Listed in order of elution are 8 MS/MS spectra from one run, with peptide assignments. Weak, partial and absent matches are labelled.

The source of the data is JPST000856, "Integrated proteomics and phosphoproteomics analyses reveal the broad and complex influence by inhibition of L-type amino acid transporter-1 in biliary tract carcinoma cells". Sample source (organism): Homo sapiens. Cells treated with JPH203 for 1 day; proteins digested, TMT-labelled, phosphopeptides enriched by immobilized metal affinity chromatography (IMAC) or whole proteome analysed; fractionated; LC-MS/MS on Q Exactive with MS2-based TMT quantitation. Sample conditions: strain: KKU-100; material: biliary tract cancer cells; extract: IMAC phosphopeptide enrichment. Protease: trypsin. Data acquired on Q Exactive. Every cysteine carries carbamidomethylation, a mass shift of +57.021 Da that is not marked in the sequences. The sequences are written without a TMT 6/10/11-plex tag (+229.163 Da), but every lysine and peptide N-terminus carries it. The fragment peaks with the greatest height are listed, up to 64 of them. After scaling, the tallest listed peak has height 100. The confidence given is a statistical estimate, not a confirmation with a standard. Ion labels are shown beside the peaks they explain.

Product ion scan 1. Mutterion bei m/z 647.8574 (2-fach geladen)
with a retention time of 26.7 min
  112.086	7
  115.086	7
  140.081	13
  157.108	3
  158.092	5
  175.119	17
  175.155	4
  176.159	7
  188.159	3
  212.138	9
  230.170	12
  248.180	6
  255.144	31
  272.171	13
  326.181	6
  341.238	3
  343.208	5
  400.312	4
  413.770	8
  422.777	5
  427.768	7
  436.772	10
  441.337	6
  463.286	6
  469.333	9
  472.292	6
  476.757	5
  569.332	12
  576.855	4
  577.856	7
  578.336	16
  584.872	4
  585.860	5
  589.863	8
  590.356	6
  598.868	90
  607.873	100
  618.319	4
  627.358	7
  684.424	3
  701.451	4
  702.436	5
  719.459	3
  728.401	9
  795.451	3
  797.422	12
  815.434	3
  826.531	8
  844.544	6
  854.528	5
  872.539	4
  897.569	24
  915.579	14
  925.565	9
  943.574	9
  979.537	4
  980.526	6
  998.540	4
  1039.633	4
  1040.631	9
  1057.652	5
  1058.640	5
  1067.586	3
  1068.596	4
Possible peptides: none found
Measured neutral mass: 1293.700 Da

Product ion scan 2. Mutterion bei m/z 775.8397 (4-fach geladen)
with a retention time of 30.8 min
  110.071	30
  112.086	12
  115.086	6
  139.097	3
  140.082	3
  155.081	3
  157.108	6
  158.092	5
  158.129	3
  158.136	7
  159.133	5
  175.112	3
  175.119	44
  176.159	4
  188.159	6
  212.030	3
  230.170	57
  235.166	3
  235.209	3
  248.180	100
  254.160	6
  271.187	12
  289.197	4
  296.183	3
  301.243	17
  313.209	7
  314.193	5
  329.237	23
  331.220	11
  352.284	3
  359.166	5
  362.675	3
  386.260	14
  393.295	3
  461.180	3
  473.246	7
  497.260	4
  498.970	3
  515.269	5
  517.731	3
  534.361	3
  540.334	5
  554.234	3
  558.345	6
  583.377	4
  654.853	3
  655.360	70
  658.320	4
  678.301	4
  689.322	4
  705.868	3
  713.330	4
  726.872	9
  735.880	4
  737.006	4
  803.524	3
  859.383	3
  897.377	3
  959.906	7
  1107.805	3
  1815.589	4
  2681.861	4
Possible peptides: none found
Measured neutral mass: 3099.330 Da

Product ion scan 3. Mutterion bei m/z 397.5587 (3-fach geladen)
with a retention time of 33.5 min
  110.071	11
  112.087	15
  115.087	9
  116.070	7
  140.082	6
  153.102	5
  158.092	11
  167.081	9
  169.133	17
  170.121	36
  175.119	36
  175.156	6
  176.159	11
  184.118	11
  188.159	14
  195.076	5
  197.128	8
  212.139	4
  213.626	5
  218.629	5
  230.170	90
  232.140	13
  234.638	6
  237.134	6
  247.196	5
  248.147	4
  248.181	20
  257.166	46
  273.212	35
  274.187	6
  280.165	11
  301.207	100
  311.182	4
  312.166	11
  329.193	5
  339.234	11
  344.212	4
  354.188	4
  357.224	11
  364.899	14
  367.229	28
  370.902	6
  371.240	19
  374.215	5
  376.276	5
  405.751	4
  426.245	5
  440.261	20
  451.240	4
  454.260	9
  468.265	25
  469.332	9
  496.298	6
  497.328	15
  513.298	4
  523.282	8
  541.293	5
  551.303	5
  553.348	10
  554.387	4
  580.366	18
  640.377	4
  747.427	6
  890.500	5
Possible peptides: unidentified
Measured neutral mass: 1189.654 Da

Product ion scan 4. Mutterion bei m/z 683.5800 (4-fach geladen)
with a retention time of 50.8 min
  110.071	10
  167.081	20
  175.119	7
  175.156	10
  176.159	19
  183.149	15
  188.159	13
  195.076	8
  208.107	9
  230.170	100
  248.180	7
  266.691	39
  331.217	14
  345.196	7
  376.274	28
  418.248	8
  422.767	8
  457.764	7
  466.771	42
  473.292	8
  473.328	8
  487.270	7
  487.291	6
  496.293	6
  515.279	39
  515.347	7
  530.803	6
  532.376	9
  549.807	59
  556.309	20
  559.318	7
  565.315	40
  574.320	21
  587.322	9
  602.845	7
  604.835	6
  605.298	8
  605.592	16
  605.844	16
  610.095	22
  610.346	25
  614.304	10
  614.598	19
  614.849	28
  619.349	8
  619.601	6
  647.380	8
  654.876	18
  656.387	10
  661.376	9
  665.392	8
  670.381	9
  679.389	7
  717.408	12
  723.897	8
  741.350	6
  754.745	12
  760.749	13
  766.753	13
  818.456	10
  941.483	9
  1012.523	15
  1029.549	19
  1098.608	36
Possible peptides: no peptide assigned
Measured neutral mass: 2730.291 Da

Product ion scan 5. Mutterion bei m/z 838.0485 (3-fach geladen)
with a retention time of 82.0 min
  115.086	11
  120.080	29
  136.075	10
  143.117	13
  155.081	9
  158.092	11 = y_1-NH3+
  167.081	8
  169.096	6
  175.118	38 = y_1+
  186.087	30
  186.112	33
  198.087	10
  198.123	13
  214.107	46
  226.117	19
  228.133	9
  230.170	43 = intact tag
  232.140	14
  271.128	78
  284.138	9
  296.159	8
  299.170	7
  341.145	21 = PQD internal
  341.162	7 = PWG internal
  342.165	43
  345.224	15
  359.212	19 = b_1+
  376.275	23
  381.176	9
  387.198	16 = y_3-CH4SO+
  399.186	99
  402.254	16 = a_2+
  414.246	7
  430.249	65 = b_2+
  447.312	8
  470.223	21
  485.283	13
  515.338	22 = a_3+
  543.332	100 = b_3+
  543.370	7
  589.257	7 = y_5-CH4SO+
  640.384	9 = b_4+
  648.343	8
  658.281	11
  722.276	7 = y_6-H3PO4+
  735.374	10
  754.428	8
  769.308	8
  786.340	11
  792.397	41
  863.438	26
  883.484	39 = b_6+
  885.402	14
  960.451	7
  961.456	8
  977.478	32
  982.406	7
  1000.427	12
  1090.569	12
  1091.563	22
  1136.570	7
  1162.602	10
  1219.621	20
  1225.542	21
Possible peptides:
  EALPWGLEPQDVQS[+79.9663]SDEM[+15.9949]R: tentative
  EALPWGLEPQDVQSS[+79.9663]DEM[+15.9949]R: speculative
The peaks do not settle the modification site.
Measured neutral mass: 2511.124 Da

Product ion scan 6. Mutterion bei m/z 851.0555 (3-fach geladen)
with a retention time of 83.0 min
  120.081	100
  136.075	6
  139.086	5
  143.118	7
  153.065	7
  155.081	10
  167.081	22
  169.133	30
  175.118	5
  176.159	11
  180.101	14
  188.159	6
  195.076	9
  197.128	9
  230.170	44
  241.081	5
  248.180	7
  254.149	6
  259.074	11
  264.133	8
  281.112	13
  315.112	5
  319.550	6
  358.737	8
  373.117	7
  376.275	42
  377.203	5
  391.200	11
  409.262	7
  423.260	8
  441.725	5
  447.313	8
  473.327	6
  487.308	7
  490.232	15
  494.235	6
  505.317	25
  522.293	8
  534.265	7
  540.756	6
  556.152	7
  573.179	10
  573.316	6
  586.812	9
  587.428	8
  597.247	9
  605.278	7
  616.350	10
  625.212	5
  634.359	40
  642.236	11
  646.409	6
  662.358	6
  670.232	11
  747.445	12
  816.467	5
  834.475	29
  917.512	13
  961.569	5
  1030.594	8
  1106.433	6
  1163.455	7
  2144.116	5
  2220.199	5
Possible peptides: unassigned
Measured neutral mass: 2550.145 Da

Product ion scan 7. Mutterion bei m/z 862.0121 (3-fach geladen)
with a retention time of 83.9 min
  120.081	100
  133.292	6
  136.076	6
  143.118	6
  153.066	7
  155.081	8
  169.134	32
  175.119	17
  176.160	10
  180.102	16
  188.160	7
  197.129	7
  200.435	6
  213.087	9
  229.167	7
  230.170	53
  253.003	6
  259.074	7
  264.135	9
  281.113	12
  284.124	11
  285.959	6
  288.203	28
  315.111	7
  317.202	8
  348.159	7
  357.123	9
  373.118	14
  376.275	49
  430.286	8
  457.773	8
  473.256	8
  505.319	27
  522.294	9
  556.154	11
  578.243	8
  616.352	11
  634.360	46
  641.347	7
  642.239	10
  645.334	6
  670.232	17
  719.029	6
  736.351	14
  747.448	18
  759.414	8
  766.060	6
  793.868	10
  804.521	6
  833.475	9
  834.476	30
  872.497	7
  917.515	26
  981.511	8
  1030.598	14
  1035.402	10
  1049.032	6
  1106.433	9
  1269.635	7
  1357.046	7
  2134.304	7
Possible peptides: none found
Measured neutral mass: 2583.014 Da

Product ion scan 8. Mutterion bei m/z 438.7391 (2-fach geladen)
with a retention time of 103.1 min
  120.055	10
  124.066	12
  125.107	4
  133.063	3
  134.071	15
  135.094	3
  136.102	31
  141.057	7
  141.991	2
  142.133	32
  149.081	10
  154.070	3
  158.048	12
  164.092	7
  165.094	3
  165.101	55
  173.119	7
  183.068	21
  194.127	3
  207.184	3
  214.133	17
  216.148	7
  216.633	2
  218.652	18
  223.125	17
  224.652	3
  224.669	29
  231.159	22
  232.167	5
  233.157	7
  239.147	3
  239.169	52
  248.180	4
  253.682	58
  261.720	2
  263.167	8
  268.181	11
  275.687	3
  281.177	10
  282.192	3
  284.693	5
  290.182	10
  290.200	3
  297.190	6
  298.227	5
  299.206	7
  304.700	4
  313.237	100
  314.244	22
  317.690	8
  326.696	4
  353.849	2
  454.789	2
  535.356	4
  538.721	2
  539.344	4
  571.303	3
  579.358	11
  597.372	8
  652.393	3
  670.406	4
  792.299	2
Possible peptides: none found
Measured neutral mass: 875.464 Da